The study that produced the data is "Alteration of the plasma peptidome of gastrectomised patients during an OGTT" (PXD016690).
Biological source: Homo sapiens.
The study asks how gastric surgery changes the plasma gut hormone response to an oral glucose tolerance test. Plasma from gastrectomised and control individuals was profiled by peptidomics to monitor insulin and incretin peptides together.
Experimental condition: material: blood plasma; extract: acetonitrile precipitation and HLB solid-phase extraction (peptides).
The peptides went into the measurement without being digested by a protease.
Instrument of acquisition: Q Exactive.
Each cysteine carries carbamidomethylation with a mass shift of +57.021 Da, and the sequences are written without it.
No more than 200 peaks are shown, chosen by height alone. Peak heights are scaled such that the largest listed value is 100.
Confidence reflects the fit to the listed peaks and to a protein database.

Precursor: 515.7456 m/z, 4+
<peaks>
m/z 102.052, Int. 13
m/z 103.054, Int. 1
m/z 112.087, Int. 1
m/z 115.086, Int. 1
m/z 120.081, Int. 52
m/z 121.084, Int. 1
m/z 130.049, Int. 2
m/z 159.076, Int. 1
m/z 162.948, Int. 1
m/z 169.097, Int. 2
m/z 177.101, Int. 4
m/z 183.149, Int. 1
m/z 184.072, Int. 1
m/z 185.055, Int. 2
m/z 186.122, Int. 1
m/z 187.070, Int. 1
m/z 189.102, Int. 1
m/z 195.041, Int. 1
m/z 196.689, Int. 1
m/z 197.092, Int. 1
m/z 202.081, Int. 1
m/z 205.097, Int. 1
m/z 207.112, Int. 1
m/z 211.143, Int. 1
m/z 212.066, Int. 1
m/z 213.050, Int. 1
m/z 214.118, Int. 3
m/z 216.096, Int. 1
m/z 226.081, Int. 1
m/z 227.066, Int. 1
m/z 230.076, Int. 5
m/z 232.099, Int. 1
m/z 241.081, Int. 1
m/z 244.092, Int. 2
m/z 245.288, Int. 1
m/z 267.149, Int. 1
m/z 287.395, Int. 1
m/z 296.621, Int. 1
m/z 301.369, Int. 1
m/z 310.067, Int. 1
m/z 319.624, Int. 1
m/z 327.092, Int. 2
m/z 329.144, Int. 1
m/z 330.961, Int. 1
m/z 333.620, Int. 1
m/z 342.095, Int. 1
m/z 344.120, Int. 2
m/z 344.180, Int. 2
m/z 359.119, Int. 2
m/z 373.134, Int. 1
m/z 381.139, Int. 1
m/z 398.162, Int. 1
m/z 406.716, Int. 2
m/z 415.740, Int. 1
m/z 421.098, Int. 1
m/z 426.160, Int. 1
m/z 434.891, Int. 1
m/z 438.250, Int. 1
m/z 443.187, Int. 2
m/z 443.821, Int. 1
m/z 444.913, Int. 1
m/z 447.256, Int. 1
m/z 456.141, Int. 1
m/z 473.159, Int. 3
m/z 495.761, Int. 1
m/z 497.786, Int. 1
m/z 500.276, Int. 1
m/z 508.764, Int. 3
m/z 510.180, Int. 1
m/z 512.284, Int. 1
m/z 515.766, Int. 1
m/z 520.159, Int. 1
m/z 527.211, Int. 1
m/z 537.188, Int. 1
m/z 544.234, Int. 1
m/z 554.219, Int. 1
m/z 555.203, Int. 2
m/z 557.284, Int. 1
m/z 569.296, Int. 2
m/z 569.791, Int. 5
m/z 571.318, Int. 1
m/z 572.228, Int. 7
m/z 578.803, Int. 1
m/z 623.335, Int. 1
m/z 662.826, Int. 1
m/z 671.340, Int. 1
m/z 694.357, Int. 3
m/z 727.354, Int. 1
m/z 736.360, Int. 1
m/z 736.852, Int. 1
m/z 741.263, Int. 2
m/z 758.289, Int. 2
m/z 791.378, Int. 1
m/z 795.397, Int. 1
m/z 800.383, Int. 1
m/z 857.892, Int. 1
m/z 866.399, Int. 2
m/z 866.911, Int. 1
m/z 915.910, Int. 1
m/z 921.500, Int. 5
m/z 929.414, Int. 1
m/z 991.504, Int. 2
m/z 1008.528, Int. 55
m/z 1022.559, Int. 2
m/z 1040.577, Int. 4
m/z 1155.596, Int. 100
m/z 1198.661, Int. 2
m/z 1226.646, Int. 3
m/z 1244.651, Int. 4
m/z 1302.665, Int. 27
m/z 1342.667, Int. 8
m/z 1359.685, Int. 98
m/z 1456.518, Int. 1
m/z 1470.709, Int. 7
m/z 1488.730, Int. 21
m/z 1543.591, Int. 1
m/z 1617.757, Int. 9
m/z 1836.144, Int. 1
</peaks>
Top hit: VNDNEEGFFSARGHRPLD (confidence 99%)
PTMs: none; Chemical formula: C88H130N28O30; Precursor error: +1.2 ppm; Backbone bonds with an ion: 12 of 17; Species: Homo sapiens; Precursor neutral mass: 2058.953 Da; Order not fixed by the main ion series: V1-N2, A11-R12, G13-H14, P16-D18
Interpreted peaks:
112.087 Imm-R-NH3
120.081 Imm-F
121.084 Imm-F isotope
159.076 internal SA
177.101 internal GF-CO
183.149 internal PL-CO
186.122 a(2)+
187.070 internal EG
197.092 b(2)-NH3+
202.081 internal ND-CO
205.097 internal GF
211.143 internal PL
214.118 b(2)+
216.096 internal NE-CO
226.081 internal NE-H2O
230.076 internal ND
244.092 internal NE
329.144 b(3)+
344.120 internal NDN
344.180 y(3)+
359.119 internal DNE
373.134 internal NEE
426.160 b(4)-NH3+
434.891 y(11)+++
443.187 b(4)+
473.159 internal NDNE
495.761 y(9)-H2O++
500.276 y(4)+
544.234 a(5)+
554.219 b(5)-H2O+
555.203 b(5)-NH3+
569.296 y(10)-H2O++
569.791 y(10)-NH3++
572.228 b(5)+
671.340 y(12)-H2O++
694.357 y(6)+
736.360 y(13)-NH3++
741.263 b(7)-NH3+
758.289 b(7)+
800.383 y(14)-H2O++
857.892 y(15)-NH3++
921.500 y(8)+
991.504 y(9)-NH3+
1008.528 y(9)+
1155.596 y(10)+
1302.665 y(11)+
1342.667 y(12)-NH3+
1359.685 y(12)+
1470.709 y(13)-H2O+
1488.730 y(13)+
1617.757 y(14)+